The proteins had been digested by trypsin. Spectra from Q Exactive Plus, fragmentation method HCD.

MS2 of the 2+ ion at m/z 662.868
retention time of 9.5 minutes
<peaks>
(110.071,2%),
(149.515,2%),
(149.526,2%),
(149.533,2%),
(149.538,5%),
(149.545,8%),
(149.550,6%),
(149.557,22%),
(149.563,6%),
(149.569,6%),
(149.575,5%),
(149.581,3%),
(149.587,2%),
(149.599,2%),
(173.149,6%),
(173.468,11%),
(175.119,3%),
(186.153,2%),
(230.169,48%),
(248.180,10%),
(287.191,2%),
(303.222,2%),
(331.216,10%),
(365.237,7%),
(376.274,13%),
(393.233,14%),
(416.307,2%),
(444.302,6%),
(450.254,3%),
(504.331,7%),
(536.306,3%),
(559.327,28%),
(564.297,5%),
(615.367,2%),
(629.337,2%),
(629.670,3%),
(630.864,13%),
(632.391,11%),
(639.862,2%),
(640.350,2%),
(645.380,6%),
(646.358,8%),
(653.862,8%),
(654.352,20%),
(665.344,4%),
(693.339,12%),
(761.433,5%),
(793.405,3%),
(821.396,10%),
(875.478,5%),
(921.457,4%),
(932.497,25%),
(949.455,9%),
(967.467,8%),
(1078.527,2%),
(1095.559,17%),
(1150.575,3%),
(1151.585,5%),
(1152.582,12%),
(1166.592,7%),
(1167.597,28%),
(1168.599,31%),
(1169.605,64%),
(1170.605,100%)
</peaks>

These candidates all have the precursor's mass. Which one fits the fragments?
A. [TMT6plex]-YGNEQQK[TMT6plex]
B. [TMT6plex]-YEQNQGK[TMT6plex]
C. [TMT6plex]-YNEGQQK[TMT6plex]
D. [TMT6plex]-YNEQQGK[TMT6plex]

Which one? A, [TMT6plex]-YGNEQQK[TMT6plex]. Matched b and y ions by option: 12 for A, 4 for B, 8 for C and 4 for D.

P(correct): 0.99
Explained peaks:
mz,ion
230.169,cleaved tag
365.237,a1
376.274,y1
393.233,b1
450.254,b2
504.331,y2
536.306,a3
564.297,b3
615.367,y3-NH3
632.391,y3
653.862,p-H2O 2+
654.352,p-NH3 2+
665.344,a4
693.339,b4
761.433,y4
793.405,a5
821.396,b5
875.478,y5
921.457,a6
932.497,y6
949.455,b6